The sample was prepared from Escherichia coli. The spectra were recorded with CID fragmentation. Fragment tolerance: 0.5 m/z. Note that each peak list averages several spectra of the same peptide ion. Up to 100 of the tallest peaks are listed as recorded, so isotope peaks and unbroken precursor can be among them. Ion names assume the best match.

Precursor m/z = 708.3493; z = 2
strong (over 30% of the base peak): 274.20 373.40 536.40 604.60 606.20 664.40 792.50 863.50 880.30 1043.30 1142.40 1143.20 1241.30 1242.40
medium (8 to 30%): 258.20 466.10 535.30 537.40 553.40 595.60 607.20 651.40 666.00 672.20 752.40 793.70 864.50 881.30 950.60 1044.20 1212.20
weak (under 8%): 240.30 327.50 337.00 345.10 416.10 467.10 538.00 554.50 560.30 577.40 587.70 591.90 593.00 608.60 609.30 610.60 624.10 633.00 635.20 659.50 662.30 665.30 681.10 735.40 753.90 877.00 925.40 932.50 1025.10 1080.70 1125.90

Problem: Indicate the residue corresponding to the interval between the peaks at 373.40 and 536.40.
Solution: Gap: 163.00 | Match: tyrosine (Y) | Residue mass: 163.06

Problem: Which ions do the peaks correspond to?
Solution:
ion	m/z
y2 +VR	274.20
y3 +V	373.40
y4 +Y	536.40
y5 +Q	664.40
y6 +Q	792.50
y7 +A	863.50
y8 +S	950.60
y10(2+) +QE	604.60
b3 +Q(pyro)PQ	337.00
b4 +E	466.10
b5 +S	553.40
b6 +A	624.10
b7 +Q	752.40
b8 +Q	880.30
b9 +Y	1043.30
b10 +V	1142.40
y8-H2O	932.50
y10-H2O(2+)	595.60
b5-H2O	535.30
b6-H2O	606.20
b7-NH3	735.40
b4 M+1	467.10
y4 M+1	537.40
b5 M+1	554.50
b6-H2O M+1	607.20
y5 M+1	665.30
y7 M+1	864.50
b8 M+1	881.30
b9 M+1	1044.20

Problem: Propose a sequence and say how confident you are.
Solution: Q(pyro)PQESAQQYVVR, probability 99%

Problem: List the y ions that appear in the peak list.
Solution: y2, y3, y4, y5, y6, y7, y8 and y10.

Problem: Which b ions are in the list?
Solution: b3, b4, b5, b6, b7, b8, b9 and b10.

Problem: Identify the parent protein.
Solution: dTTP/UTP pyrophosphatase (yhdE, P25536), residues 36 to 47.

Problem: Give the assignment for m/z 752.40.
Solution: At m/z 752.40 the ion is b7, which denotes the first 7 residues (QPQESAQ), charge 1+.